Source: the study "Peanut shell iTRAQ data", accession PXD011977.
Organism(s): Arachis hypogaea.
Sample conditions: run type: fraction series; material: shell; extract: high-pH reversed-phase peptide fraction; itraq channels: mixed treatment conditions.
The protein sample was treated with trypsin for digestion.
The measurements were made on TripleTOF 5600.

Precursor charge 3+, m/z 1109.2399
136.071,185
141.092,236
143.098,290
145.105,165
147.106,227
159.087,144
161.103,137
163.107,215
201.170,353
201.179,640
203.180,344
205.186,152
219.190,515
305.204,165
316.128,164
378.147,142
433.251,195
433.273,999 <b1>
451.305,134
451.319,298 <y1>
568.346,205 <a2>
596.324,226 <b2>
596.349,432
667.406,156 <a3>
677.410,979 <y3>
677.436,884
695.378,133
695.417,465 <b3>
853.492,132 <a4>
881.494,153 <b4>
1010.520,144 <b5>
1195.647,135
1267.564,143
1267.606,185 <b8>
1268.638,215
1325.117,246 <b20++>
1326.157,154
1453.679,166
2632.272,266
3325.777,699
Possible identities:
  (+304.21)-QYVWEADADSSSYVIREETDPEK(+304.21): strong
Modified residues: an iTRAQ 8-plex tag on the N-terminus and an iTRAQ 8-plex tag on K23
Formula: C132[13C]14H221N35[15N]2O51
Explained intensity: 35%
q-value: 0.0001
Order not shown by the fragments: A6-A8, D9-D20, P21-E22